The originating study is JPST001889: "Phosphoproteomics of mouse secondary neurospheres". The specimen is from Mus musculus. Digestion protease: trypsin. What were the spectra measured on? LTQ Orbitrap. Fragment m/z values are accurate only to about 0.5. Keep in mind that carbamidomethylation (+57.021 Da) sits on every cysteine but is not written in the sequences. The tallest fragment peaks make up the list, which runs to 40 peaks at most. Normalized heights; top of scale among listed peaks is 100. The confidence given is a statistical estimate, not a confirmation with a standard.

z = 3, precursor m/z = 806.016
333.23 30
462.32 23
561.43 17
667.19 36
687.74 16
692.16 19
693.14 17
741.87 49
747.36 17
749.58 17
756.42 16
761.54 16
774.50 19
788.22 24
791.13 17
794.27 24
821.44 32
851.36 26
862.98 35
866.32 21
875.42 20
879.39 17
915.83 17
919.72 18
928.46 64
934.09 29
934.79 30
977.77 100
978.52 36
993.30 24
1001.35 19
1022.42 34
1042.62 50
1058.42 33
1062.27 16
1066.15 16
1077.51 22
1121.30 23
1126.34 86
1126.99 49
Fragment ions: 333.23 -> y3; 462.32 -> y4; 561.43 -> y5; 821.44 -> y7; 934.79 -> y8; 667.19 -> b5; 1022.42 -> b8; 1121.30 -> b9; 741.87 -> b12^2; 862.98 -> b14^2; 928.46 -> b15^2; 977.77 -> b16^2; 1042.62 -> b17^2; 749.58 -> b13-H3PO4^2; 879.39 -> b15-H3PO4^2; 993.30 -> b17-H3PO4^2; 692.16 -> b11^2 or y6; 875.42 -> y15^2 or b7-H2O
Candidate peptides: {"QQDS[+79.9663]QPEEVM[+15.9949]DVLEMVESVK": 0.90}
Modifications: phosphorylation on S4 and oxidation on M10
Chemical formula: C96H159N24O42PS2
Calculated monoisotopic mass: 2415.0223 Da
Explained intensity: 53%
Backbone bonds with an ion: 9 of 19